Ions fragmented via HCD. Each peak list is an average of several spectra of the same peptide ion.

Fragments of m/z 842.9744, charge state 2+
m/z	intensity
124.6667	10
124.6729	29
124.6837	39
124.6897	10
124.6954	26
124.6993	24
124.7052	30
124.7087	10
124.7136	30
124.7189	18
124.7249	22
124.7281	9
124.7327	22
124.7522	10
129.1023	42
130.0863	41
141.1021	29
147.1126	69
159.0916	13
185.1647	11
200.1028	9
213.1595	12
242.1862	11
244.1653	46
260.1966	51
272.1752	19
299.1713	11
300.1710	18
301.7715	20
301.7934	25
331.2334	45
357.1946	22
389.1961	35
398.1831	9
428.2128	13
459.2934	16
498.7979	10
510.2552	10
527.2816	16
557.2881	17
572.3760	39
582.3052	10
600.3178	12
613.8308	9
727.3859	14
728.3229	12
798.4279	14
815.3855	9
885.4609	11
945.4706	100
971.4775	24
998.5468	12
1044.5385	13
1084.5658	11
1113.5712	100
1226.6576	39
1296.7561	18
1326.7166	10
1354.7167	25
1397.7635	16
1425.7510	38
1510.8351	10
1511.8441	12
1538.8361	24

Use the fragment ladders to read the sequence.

Neutral precursor mass: 1683.934 Da, from m/z 842.9744 at charge 2+.

From a start of water plus a proton (19.018), the y ions read from the C-terminal end:
y1 147.1126: +128.0948 = K
y2 260.1966: +113.0840 = L/I
y3 331.2334: +71.0368 = A
y4 459.2934: +128.0600 = Q
y5 572.3760: +113.0826 = L/I
y? 1296.7561: +724.3801 = a gap of unknown composition
Gap from the last y ion to MH+: 388.19 = a gap of unknown composition

Start at 1.007 (a proton) and follow the b series from the N-terminus:
b? 389.1961: +388.1888 = a gap of unknown composition
b? 727.3859: +338.1898 = a gap of unknown composition
b? 798.4279: +71.0420 = A
b? 885.4609: +87.0330 = S
b? 998.5468: +113.0859 = L/I
b? 1113.5712: +115.0244 = D
b? 1226.6576: +113.0864 = L/I
b? 1354.7167: +128.0591 = Q
b? 1425.7510: +71.0343 = A
b? 1538.8361: +113.0851 = L/I
Subtract the last b ion from the whole peptide (MH+, less water): 128.09 = K

Together the steps give <gap 388.1888><gap 338.1898>ASLDLQALK, with each open stretch written as its mass. Any L could be I.

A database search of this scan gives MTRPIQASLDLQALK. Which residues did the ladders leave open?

388.1888 Da is MTR, whose residues add up to 388.189.
338.1898 Da is PIQ, whose residues add up to 338.195.
Calculated mass 1683.934 Da; observed 1683.934 Da.

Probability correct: 0.99
Ions assigned: 129.1023 is y1-H2O, 130.0863 is y1-NH3, 147.1126 is y1, 200.1028 is int. QA, 242.1862 is y2-H2O, 260.1966 is y2, 331.2334 is y3, 389.1961 is b3, 428.2128 is int. DLQA, 459.2934 is y4, 557.2881 is b10(2+), 572.3760 is y5, 582.3052 is b5-NH3, 613.8308 is b11(2+), 727.3859 is b6, 798.4279 is b7, 885.4609 is b8, 998.5468 is b9, 1113.5712 is b10, 1226.6576 is b11, 1296.7561 is y12, 1326.7166 is a12, 1354.7167 is b12, 1397.7635 is a13, 1425.7510 is b13, 1510.8351 is a14, 1511.8441 is a14 iso1, 1538.8361 is b14